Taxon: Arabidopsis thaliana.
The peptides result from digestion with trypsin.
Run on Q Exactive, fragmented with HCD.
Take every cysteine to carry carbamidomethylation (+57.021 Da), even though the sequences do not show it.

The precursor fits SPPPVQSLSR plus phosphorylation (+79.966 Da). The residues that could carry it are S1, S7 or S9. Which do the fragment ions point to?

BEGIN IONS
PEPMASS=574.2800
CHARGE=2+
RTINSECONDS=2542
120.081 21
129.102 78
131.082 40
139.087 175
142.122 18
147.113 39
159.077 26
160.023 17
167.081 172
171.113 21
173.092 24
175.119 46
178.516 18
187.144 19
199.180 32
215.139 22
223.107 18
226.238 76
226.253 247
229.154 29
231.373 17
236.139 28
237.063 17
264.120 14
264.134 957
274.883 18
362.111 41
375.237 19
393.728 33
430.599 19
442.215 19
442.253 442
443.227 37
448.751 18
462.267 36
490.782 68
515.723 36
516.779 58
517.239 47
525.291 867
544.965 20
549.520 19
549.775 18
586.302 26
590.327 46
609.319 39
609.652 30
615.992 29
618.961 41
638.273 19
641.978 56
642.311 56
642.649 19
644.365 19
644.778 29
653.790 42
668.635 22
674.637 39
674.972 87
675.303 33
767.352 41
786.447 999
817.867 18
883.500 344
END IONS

The site of modification is S1; the peptide is S(ph)PPPVQSLSR. y8^2 at 442.253, y7 at 786.447 and y8 at 883.500 can be explained by S1 but not by S7. The site that agrees with y8^2 at 442.253, y7 at 786.447 and y8 at 883.500 is S1 and not S9.

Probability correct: 99%
Labelled peaks: y1 +R 175.12; y3 +LS 375.24; y4 +S 462.27; y5 +Q 590.33; y7 +PV 786.45; y7^2 393.73; y8 +P 883.50; y8^2 442.25; y9^2 +P 490.78; b3 +S(ph)PP 362.11; b2-H3PO4 167.08; b3-H3PO4 264.13; a2 237.06; precursor-H3PO4^2 525.29